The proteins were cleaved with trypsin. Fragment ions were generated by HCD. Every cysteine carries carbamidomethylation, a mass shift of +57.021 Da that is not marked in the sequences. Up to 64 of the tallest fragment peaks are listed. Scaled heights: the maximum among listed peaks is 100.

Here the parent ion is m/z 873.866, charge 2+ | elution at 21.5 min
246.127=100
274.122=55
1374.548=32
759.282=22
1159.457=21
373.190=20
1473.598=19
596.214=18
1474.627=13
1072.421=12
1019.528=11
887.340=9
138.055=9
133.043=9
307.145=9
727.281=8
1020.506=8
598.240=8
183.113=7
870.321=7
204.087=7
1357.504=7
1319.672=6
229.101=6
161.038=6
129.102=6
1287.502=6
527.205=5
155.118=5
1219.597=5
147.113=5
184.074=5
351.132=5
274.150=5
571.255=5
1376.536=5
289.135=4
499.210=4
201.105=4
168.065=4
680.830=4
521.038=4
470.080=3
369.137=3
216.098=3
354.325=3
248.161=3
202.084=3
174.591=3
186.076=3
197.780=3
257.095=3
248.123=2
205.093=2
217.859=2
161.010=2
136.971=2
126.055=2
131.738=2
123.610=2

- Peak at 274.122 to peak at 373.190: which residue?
  The interval measures 99.068 and matches valine (V), residue mass 99.068.

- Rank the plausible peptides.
    CIVSQSGQQYCECK | 0.99

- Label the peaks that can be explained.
  y1-H2O	129.102
a1	133.043
y1	147.113
internal-SQ	216.098
a2	246.127
b2	274.122
y2-H2O	289.135
y2	307.145
b3	373.190
b5-NH3	571.255
y4	596.214
y5	759.282
y6-NH3	870.321
y6	887.340
y8	1072.421
y9	1159.457
y10	1287.502
y11-NH3	1357.504
y11	1374.548
y12	1473.598

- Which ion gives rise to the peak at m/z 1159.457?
  m/z 1159.457 is labelled y9, which refers to the last 9 residues (SGQQYCECK), charge 1+.

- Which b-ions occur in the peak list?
  b2 and b3.